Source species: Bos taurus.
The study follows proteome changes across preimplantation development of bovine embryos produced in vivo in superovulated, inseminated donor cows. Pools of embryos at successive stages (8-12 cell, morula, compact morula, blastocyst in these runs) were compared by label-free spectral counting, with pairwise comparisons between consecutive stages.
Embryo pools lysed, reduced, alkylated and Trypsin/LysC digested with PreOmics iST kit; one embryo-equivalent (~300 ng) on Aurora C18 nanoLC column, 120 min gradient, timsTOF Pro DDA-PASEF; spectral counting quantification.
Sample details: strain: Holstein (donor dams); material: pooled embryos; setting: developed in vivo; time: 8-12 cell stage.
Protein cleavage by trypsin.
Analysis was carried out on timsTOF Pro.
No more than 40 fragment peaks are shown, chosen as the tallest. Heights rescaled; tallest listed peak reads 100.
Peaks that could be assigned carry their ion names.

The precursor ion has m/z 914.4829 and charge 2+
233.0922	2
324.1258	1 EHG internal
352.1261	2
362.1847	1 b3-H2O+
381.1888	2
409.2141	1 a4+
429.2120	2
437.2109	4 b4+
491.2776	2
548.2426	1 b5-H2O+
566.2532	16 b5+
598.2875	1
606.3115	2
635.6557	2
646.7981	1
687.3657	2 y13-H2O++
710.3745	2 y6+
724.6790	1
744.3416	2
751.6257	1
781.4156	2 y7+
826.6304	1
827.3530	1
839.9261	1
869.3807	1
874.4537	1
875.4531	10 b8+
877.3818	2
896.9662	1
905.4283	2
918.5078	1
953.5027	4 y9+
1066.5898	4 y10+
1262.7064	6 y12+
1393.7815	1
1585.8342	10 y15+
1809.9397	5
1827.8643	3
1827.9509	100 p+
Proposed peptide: LEHGEPVLATAISSFTR
Est. probability: 90%
Chemical formula: C81H130N22O26
Calculated monoisotopic mass: 1826.9527 Da
Share of listed intensity explained: 80%
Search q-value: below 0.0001
From protein: Transducin-like enhancer protein 6 (TLE6, A0AAA9ST08)
Precursor neutral mass: 1826.951 Da
Order taken from the database: L1-E2, H3-G4, P6-V7, A9-T10, I12-R17